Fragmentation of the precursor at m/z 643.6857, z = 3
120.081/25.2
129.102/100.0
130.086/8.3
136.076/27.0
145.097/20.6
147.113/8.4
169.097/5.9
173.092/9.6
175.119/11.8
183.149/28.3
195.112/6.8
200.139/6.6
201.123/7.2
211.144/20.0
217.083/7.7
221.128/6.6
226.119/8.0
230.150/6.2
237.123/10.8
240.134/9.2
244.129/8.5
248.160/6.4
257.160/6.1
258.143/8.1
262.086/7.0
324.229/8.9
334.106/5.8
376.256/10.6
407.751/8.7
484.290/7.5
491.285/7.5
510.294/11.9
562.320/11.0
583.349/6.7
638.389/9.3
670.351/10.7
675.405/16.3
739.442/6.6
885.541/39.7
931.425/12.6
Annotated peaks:
147.113  y1 +K
248.160  y2 +T
376.256  y3 +K
491.285  y4 +D
562.320  y5 +A
675.405  y6 +L
885.541  y8 +PI
257.160  b2 +KQ
484.290  b5 +GGL
670.351  b7 +GE
931.425  b9 +M(+15.99)N
129.102  y1-H2O
130.086  y1-NH3
230.150  y2-H2O
240.134  b2-NH3
120.081  b2-H2O(2+)
324.229  internal-IPI
334.106  internal-GEM(+15.99)
510.294  internal-PILAD
638.389  internal-PILADK
Match: KQGGLGEM(+15.99)NIPILADKTK (0.99)
Formula: C83H145N23O27S | Theoretical neutral mass: 1928.0401 Da | Bond coverage: 11 of 17 | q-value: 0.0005 | Precursor neutral mass: 1928.035 Da

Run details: Protease for the digest: trypsin. Mass spectrometer Q Exactive, fragmentation HCD.